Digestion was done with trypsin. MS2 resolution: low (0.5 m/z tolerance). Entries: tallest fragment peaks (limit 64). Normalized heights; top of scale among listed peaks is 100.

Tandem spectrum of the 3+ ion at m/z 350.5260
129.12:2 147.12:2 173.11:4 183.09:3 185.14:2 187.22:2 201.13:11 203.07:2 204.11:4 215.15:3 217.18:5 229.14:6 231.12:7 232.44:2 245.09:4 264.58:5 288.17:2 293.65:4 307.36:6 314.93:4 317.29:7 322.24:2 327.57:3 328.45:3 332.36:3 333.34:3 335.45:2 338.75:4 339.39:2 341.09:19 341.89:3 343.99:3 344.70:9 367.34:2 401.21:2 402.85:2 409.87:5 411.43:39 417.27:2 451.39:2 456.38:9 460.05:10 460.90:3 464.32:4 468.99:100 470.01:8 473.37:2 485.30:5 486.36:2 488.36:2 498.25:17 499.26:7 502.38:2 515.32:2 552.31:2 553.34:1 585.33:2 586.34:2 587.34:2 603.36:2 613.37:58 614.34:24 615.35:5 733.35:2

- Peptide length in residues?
  9 residues in total.

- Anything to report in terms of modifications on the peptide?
  No, none to report.

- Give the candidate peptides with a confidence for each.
  LDNKDFLGK, probability 0.99

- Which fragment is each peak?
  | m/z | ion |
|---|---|
| 468.99 | y8^2 |
| 411.43 | y7^2 |
| 201.13 | a2 |
| 460.05 | y8-18^2 or y8-17^2 |
| 344.70 | p-18^3 |
| 317.29 | y3 |
| 229.14 | b2 |
| 204.11 | y2 |
| 293.65 | b5^2 |
| 464.32 | y4 |
| 367.34 | b6^2 |
| 129.12 | y1-18 |

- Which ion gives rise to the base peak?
  The ion observed at m/z 468.99 is y8^2. It represents the last 8 residues (DNKDFLGK), charge 2+.